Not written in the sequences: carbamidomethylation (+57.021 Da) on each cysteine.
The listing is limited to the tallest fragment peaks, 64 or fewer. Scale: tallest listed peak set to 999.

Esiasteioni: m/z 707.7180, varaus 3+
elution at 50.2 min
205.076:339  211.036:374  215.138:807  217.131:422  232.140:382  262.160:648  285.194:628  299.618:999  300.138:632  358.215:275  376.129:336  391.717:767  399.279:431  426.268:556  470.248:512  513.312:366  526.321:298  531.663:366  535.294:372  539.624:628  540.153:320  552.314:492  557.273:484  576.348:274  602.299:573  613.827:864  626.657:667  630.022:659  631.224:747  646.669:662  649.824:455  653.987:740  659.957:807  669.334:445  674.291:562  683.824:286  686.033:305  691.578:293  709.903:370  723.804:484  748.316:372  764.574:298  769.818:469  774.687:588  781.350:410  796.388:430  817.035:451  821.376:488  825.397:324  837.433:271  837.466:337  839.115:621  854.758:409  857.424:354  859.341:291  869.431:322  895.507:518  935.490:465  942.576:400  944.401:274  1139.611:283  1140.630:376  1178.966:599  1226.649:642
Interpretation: IAAGLPMAGIPFLTTDLTYR (confidence 90%)
Chemical formula: C98H157N23O27S; Error: -0.9 ppm; Explained intensity: 13%; Protein: Transmembrane protein 126A (TMEM126A, Q9H061); Protein positions: 65-84; Precursor neutral mass: 2120.132 Da
What each peak is: 426.268 (b5), 535.294 (y4-NH3), 552.314 (y4), 613.827 (y10^2), 869.431 (y7), 895.507 (b10), 1139.611 (b12), 1226.649 (y10)

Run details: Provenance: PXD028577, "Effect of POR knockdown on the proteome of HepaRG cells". Organism(s): Homo sapiens. Sample conditions: strain: HepaRG; material: differentiated HepaRG cells. The protease used was trypsin. Spectra were acquired on 6550 iFunnel Q-TOF LC/MS.